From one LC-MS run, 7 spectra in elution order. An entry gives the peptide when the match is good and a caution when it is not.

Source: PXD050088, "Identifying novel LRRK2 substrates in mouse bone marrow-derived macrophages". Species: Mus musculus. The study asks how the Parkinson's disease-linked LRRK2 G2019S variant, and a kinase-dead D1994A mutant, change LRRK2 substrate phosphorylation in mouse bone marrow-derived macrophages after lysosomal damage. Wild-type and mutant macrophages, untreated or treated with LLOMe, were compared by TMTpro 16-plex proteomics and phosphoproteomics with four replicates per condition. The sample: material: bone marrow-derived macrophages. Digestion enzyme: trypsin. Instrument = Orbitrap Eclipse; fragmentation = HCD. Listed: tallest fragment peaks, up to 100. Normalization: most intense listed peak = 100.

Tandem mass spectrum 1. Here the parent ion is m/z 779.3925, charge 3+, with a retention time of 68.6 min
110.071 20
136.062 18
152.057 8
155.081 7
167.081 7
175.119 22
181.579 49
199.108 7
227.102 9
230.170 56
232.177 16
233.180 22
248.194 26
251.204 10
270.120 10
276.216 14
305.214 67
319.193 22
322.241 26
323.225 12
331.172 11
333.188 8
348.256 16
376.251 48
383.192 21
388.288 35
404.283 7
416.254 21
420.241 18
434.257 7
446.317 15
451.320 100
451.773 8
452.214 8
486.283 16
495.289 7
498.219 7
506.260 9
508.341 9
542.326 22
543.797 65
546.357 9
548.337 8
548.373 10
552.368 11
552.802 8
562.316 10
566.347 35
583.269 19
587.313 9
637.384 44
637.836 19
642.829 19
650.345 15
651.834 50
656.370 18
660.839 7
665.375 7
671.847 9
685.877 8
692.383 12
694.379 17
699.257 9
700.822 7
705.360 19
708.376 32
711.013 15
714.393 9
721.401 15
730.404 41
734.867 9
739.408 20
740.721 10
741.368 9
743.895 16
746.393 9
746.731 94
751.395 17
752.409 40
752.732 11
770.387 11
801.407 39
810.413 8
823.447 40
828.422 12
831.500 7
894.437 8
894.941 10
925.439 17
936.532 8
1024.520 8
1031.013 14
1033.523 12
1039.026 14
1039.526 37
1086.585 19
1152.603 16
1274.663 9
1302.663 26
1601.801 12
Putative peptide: (tmtpro)-ARLGEAS(ph)DSELADADK(tmtpro)
Certainty: 0.98
Could also be: none close
Formula: C82[13C]14H161N22[15N]4O38P | Calculated mass: 2335.1554 Da | Order taken from the database: R2-L3, G4-E5, S7-D8, S9-E10
What each peak is:
tag ion	305.21
y(3)++	319.19
b(3)++	323.23
a(1)	348.26
b(1)	376.25
b(5)++	416.25
y(1)	451.32
b(6)++	451.77
b(7)-H3PO4++	486.28
b(8)-H3PO4++	543.80
y(2)-H2O	548.34
y(2)	566.35
b(9)-H3PO4++	587.31
y(3)	637.38
b(10)-H3PO4++	651.83
b(10)++	700.82
b(11)-H3PO4++	708.38
b(12)-H3PO4++	743.90
p-H3PO4+++	746.73
y(4)	752.41
b(13)-H3PO4++	801.41
y(5)	823.45
b(5)	831.50
b(15)-H3PO4++	894.44
b(15)-H3PO4++ isotope	894.94
y(6)	936.53
b(8)-H3PO4	1086.59
y(8)	1152.60
b(10)-H3PO4	1302.66
b(13)-H3PO4	1601.80

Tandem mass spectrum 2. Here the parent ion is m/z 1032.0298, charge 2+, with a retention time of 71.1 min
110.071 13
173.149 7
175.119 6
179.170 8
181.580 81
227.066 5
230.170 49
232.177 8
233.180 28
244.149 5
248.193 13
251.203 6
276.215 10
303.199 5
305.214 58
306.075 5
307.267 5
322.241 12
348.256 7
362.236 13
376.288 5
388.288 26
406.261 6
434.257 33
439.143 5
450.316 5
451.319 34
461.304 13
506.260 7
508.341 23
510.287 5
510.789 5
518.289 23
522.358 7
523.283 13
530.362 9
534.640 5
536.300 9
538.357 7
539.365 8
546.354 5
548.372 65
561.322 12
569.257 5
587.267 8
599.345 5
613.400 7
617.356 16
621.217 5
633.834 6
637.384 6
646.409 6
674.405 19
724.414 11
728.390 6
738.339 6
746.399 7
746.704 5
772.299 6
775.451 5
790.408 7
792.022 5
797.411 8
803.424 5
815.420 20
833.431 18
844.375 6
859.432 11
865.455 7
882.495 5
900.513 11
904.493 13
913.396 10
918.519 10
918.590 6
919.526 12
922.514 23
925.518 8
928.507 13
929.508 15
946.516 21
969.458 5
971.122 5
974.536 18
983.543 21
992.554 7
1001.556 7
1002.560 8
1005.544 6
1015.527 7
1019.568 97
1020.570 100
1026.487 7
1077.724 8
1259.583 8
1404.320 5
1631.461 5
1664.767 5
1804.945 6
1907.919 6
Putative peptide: (tmtpro)-GSS(ph)VESLPPTSEGK(tmtpro)
Certainty: 0.80
Could also be: (tmtpro)-GS(ph)SVESLPPTSEGK(tmtpro) (0.20)
These differ only in where the modification sits.
What each peak is, assuming the first:
tag ion	305.21
b(1)	362.24
y(1)	451.32
y(2)	508.34
y(7)++	510.29
y(7)++ isotope	510.79
b(3)-H3PO4	518.29
internal PPTSEG	569.26
b(4)-H3PO4	617.36
y(3)	637.38
y(4)	724.41
b(5)-H3PO4	746.40
b(6)-H3PO4	833.43
b(5)	844.38
b(6)-H2O	913.40
y(6)	922.51
b(7)-H3PO4	946.52
y(7)-H2O	1001.56
y(7)-H2O isotope	1002.56
y(7)	1019.57
y(7) isotope	1020.57
b(7)-H2O	1026.49

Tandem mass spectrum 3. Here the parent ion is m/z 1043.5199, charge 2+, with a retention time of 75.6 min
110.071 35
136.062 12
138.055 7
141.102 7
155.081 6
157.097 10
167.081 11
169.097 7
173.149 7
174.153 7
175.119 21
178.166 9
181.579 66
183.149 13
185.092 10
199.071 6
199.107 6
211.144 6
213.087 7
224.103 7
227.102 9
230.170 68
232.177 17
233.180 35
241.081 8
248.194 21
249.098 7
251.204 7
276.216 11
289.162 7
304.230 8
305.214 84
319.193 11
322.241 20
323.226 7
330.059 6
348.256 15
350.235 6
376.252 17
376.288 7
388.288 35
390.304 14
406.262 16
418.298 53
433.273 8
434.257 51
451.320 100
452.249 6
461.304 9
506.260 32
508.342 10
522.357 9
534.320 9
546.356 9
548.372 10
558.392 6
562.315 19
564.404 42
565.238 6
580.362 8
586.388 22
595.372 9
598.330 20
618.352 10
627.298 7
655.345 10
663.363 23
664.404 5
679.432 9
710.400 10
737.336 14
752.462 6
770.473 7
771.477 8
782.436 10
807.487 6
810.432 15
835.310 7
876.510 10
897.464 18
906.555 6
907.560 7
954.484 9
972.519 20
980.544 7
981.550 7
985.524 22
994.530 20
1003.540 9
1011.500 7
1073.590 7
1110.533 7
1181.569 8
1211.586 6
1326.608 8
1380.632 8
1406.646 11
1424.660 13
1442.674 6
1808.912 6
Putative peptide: (tmtpro)-EQTFSGGTS(ph)QDIK(tmtpro)
Certainty: 0.90
Could also be: (tmtpro)-EQTFSGGT(ph)SQDIK(tmtpro) (0.05)
These differ only in where the modification sits.
Formula: C74[13C]14H143N18[15N]4O33P | Calculated mass: 2085.0277 Da | Order taken from the database: T8-S9
What each peak is, assuming the first:
tag ion	305.21
a(1)	406.26
b(1)	434.26
y(1)	451.32
a(2)	534.32
b(2)	562.32
y(2)	564.40
b(3)	663.36
y(3)	679.43
a(4)	782.44
y(4)	807.49
b(4)	810.43
y(5)-H3PO4	876.51
b(5)	897.46
b(6)	954.48
p-H3PO4++	994.53
b(7)	1011.50
b(9)-H3PO4	1181.57
y(10)-NH3	1406.65
b(11)-H3PO4	1424.66

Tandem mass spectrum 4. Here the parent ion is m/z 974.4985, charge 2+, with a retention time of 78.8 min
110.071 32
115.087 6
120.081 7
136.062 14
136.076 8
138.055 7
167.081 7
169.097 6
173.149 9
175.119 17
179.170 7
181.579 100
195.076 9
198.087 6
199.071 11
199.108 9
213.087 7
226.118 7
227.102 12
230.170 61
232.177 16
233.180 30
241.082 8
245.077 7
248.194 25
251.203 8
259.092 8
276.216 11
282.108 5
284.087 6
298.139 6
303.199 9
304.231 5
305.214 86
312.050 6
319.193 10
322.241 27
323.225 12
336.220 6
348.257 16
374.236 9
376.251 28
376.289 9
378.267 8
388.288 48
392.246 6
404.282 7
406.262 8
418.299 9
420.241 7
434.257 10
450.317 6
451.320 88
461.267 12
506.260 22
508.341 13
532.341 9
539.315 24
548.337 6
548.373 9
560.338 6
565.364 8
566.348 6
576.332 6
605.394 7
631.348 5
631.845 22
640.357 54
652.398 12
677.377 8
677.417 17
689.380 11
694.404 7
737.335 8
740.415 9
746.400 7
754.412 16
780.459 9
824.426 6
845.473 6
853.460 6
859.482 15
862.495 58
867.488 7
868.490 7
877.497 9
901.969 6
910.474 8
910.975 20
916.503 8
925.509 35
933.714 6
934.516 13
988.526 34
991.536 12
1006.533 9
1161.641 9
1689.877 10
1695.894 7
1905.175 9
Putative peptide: (tmtpro)-SS(ph)VEGLEPAENK(tmtpro)
Certainty: 0.85
Could also be: (tmtpro)-S(ph)SVEGLEPAENK(tmtpro) (0.15)
These differ only in where the modification sits.
Formula: C68[13C]14H137N16[15N]4O31P | Calculated mass: 1946.9847 Da | Order taken from the database: S2-E4, G5-L6, P8-A9
What each peak is, assuming the first:
internal EPA	298.14
tag ion	305.21
b(1)	392.25
y(1)	451.32
b(2)-H3PO4	461.27
y(2)-NH3	548.34
b(3)-H3PO4	560.34
y(2)	565.36
y(3)-NH3	677.38
b(4)-H3PO4	689.38
y(3)	694.40
b(5)-H3PO4	746.40
y(5)-NH3	845.47
b(6)-H3PO4	859.48
y(5)	862.50
p-H3PO4++	925.51
b(7)-H3PO4	988.53
y(6)	991.54
y(8)	1161.64

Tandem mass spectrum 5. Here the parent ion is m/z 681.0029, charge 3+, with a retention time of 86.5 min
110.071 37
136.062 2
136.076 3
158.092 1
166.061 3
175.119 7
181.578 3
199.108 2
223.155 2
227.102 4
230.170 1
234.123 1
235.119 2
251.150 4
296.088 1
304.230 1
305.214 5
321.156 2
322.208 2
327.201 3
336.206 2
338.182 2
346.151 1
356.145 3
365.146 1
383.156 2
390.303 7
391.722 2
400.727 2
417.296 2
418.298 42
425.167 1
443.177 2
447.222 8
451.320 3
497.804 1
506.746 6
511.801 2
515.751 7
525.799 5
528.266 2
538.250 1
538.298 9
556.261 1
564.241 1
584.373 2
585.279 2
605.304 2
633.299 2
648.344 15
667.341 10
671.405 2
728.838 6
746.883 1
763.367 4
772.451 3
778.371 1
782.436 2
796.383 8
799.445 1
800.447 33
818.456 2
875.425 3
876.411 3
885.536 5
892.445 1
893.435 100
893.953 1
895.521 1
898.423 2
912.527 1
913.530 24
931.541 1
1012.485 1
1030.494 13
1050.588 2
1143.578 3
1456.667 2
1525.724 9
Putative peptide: (tmtpro)-LPS(ph)SEIHPEESLYR
Certainty: 0.60
Could also be: (tmtpro)-LPSS(ph)EIHPEESLYR (0.40)
These differ only in where the modification sits.
What each peak is, assuming the first:
immonium H	110.07
immonium Y	136.08
y(1)-NH3	158.09
y(1)	175.12
internal PE-CO	199.11
internal IH-CO	223.16
internal PE	227.10
internal HP	235.12
internal IH	251.15
tag ion	305.21
y(2)-NH3	321.16
y(2)	338.18
internal PEE	356.15
a(1)	390.30
b(1)	418.30
internal PEES	443.18
y(7)++	447.22
y(8)-H2O++	506.75
y(8)++	515.75
b(7)-H3PO4++	525.80
y(4)	538.30
internal PEESL	556.26
b(3)-H3PO4	584.37
p-H3PO4+++	648.34
y(5)	667.34
b(4)-H3PO4	671.41
b(11)-H3PO4++	746.88
y(13)-H3PO4++	763.37
y(6)-H2O	778.37
y(6)	796.38
b(5)-H3PO4	800.45
y(7)-H2O	875.43
y(7)-NH3	876.41
y(7)	893.44
b(5)	898.42
b(6)-H3PO4	913.53
y(8)-H2O	1012.49
y(8)	1030.49
b(7)-H3PO4	1050.59
y(9)	1143.58
y(13)-H3PO4	1525.72

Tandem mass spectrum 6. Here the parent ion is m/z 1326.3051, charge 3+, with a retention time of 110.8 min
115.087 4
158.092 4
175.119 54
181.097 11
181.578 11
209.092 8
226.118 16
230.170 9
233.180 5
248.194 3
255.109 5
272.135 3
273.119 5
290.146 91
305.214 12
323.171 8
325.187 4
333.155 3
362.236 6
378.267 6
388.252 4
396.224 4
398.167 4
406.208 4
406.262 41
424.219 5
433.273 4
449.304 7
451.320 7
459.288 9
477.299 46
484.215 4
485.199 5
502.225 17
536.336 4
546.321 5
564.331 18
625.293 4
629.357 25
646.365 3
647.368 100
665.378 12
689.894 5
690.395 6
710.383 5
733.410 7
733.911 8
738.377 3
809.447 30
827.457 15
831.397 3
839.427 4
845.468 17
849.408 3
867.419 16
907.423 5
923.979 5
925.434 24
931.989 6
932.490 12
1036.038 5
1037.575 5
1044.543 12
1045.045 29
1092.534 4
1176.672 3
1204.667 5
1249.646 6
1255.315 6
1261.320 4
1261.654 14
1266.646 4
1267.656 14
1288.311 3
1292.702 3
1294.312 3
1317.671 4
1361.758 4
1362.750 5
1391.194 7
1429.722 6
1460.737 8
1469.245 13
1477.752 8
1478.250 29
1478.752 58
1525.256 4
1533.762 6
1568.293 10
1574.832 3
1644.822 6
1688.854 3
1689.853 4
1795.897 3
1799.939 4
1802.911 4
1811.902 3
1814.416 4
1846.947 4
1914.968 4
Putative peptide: (tmtpro)-TASTPT(ph)PPQTGGS(ph)LEPQPNGESPQVAVIIRPDDR
Certainty: 0.45
Could also be: (tmtpro)-TASTPT(ph)PPQT(ph)GGSLEPQPNGESPQVAVIIRPDDR (0.25); (tmtpro)-TAST(ph)PTPPQTGGS(ph)LEPQPNGESPQVAVIIRPDDR (0.05); (tmtpro)-TAST(ph)PT(ph)PPQTGGSLEPQPNGESPQVAVIIRPDDR (0.05); anything else (0.20)
These differ only in where the modification sits.
What each peak is, assuming the first:
y(1)-NH3	158.09
y(1)	175.12
internal PQ	226.12
y(2)-H2O	272.14
y(2)-NH3	273.12
y(2)	290.15
tag ion	305.21
internal PPQ	323.17
internal PQV	325.19
a(1)	378.27
internal PQVA	396.22
internal PNGE	398.17
b(1)	406.26
internal PPQT	424.22
a(2)	449.30
b(2)-H2O	459.29
b(2)	477.30
y(4)-H2O	484.22
y(4)-NH3	485.20
y(4)	502.23
a(3)	536.34
b(3)-H2O	546.32
b(3)	564.33
b(4)-H2O	647.37
b(4)	665.38
y(12)++	689.89
y(12)++ isotope	690.40
y(13)++	733.41
y(13)++ isotope	733.91
b(6)-H3PO4	845.47
b(6)-H2O	925.43
y(17)++	931.99
y(17)++ isotope	932.49
y(19)-NH3++	1036.04
y(9)-NH3	1037.58
y(19)++	1044.54
y(12)-NH3	1361.76
y(12)-NH3 isotope	1362.75

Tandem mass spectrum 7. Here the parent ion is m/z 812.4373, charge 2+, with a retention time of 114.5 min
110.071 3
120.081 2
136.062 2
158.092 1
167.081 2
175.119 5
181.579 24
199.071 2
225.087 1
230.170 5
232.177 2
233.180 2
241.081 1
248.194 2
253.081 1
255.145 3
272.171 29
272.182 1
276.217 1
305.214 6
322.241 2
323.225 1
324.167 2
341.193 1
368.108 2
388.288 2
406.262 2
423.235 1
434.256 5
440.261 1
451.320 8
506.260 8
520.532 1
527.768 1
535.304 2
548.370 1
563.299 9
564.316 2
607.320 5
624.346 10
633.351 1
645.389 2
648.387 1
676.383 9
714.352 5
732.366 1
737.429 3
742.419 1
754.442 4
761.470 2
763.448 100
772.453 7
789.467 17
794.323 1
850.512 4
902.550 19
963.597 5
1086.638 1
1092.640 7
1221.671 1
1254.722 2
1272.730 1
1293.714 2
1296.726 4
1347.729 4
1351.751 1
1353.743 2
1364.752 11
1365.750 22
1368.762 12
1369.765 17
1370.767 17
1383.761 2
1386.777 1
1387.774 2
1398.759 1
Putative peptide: (tmtpro)-EELLLPSVS(ph)PR
Certainty: 0.99
Could also be: none close
Formula: C63[13C]7H120N15[15N]2O24P | Calculated mass: 1622.8605 Da | Order taken from the database: P6-S7, V8-S9
What each peak is:
y(1)-NH3	158.09
y(1)	175.12
y(2)-NH3	255.15
y(2)	272.17
tag ion	305.21
y(3)-H3PO4	341.19
a(1)	406.26
b(1)	434.26
y(4)-H3PO4	440.26
a(2)	535.30
b(2)	563.30
y(6)-H3PO4	624.35
a(3)	648.39
b(3)	676.38
y(7)-H3PO4	737.43
a(4)	761.47
p-H3PO4++	763.45
b(4)	789.47
y(8)-H3PO4	850.51
b(5)	902.55
y(9)-H3PO4	963.60
b(7)	1086.64
y(10)-H3PO4	1092.64
b(9)-H3PO4	1254.72